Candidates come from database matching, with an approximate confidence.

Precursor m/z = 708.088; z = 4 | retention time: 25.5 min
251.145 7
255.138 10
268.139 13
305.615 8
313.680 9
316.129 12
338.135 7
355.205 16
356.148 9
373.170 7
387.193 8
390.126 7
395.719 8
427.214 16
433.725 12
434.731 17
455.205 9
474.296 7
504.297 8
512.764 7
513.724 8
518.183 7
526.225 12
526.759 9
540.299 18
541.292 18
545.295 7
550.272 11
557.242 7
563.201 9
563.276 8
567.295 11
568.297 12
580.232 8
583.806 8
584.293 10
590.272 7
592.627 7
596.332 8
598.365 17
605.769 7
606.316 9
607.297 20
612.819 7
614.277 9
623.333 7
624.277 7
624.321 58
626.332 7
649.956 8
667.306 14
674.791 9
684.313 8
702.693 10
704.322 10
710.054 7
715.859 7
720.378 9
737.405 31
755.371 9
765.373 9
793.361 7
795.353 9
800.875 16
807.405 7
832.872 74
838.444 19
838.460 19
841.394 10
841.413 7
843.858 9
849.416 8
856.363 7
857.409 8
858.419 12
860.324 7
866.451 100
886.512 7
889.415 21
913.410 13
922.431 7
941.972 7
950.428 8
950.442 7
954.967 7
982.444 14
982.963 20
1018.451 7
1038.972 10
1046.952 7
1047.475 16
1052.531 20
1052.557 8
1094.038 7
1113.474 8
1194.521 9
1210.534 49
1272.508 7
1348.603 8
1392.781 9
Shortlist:
1. QRPGQGLEWIGM[+15.9949]IHPNSGSTNYNEK, probability 90%
Theoretical neutral mass: 2828.3300 Da | Intensity explained: 45% | Cleavages seen: 9 of 24 | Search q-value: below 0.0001 | Neutral mass: 2828.323 Da | Order taken from the database: Q1-Q5, G11-H14, N16-T20, N21-K25
Annotation:
ion	m/z
y5	667.306
y10	1113.474
y10²⁺	557.242
y11	1210.534
y11²⁺	605.769
y15²⁺	832.872
y16²⁺	889.415
y17²⁺	982.444
b5	567.295
b6	624.321
b7	737.405
b8	866.451
b8²⁺	433.725
b9	1052.531
b9²⁺	526.759
y3-NH3	373.170
y14-H2O²⁺	795.353
y15-CH4SO²⁺	800.875
y16-CH4SO²⁺	857.409
b2-NH3	268.139
b5-NH3	550.272
b6-H2O	606.316
b6-NH3	607.297
b7-NH3	720.378
b8-NH3	849.416
internal-EW	316.129
internal-GM[+15.9949]IH	455.205

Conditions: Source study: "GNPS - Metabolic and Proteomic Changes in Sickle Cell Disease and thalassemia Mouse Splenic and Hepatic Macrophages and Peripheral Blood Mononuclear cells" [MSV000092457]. This one is from Mus musculus. Sample details: material: spleen macrophages; health: beta-thalassemia; genotype: Hbbth3/+ (heterozygous beta1/beta2 globin deletion). Proteins were cut into peptides with trypsin. The data come from timsTOF Pro 2.